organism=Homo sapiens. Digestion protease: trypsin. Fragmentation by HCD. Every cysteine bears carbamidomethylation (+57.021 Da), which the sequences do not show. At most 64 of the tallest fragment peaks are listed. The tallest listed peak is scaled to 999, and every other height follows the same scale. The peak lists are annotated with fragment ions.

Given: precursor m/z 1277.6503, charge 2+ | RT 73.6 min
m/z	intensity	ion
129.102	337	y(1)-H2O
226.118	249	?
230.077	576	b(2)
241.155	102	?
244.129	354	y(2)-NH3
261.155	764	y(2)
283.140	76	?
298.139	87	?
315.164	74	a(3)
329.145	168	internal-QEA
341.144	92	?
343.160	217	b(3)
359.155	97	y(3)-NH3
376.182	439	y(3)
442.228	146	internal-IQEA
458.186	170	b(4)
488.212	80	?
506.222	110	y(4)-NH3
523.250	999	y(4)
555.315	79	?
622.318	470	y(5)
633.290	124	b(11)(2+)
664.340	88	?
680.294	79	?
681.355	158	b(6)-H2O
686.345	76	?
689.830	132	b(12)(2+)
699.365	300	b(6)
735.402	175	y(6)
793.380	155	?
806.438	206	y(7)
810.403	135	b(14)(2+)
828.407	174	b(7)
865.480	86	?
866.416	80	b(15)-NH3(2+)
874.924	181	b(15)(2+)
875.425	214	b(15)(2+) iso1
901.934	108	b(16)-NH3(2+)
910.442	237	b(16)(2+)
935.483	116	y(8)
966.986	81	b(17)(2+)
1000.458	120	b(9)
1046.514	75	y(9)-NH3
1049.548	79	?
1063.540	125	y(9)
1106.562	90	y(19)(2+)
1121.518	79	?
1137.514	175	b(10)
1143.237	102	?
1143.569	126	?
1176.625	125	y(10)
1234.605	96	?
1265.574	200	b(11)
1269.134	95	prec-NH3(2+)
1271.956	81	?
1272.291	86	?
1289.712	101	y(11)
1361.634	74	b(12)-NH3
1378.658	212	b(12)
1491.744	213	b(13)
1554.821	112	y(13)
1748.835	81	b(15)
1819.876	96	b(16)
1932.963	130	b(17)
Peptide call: NN[Deamidated]IDKLEGDHQLIQEALVFDNK [50%]; N[Deamidated]NIDKLEGDHQLIQEALVFDNK [50%]
Same sequence; the site is what is uncertain.
Neutral mass: 2553.286 Da